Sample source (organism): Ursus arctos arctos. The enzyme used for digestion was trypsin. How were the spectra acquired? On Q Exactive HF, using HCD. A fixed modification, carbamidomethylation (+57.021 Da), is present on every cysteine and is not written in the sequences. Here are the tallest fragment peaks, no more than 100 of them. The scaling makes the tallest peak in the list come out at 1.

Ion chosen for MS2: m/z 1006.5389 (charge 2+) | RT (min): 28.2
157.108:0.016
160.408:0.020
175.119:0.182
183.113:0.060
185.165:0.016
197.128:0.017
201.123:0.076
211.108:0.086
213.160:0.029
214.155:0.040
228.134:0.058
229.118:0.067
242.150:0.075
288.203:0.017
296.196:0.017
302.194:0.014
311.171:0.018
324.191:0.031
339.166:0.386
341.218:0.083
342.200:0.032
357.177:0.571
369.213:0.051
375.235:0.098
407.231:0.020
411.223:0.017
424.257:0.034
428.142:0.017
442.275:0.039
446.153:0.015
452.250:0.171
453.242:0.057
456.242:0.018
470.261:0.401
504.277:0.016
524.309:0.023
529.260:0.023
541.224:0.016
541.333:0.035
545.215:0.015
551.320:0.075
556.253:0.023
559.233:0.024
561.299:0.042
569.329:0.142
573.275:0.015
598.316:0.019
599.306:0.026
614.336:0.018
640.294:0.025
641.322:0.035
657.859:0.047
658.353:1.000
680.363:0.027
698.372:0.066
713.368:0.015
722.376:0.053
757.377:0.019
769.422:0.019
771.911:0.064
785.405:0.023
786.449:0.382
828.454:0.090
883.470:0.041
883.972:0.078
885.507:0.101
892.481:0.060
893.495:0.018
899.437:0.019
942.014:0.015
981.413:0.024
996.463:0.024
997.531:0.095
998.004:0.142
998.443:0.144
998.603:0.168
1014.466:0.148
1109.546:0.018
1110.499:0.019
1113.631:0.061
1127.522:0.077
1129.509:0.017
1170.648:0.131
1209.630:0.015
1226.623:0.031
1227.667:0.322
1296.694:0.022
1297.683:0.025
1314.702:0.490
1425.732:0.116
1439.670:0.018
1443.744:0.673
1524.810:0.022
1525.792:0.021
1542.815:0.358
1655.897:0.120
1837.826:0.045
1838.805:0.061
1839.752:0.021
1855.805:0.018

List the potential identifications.
#1 EVQLVESEGDLVKPGGSLR 0.95

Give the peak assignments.
m/z 1443.744: y14
m/z 357.177: b3
m/z 1314.702: y13
m/z 470.261: b4
m/z 339.166: b3-H2O
m/z 1542.815: y15
m/z 1227.667: y12
m/z 175.119: y1
m/z 452.250: b4-H2O
m/z 569.329: b5
m/z 1655.897: y16
m/z 1425.732: y14-H2O
m/z 375.235: y3
m/z 997.531: precursor-H2O 2+
m/z 828.454: y16 2+
m/z 211.108: b2-H2O
m/z 341.218: internal-VQL
m/z 883.972: y17-NH3 2+
m/z 201.123: a2
m/z 551.320: b5-H2O
m/z 242.150: internal-QL
m/z 229.118: b2
m/z 698.372: b6
m/z 771.911: y15 2+
m/z 892.481: y17 2+
m/z 228.134: internal-VQ
m/z 722.376: y14 2+
m/z 657.859: y13 2+
m/z 883.470: y17-H2O 2+
m/z 214.155: internal-QL-CO
m/z 541.333: a5
m/z 342.200: internal-LVE
m/z 324.191: internal-LVE-H2O
m/z 213.160: internal-LV
m/z 680.363: b6-H2O
m/z 1297.683: y13-NH3
m/z 785.405: b7
m/z 1524.810: y15-H2O
m/z 1296.694: y13-H2O
m/z 1525.792: y15-NH3
m/z 614.336: y12 2+
m/z 288.203: y2
m/z 185.165: internal-LV-CO
m/z 157.108: y1-H2O
m/z 942.014: y18 2+
m/z 713.368: y14-H2O 2+

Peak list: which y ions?
y1, y2, y3, y12, y13, y14, y15, y16, y17 and y18.

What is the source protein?
Ig-like domain-containing protein (A0A452QMV5, Ursus americanus), residues 1 to 19.

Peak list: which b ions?
b2, b3, b4, b5, b6 and b7.

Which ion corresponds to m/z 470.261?
That's b4 at m/z 470.261, in other words the first 4 residues (EVQL), charge 1+.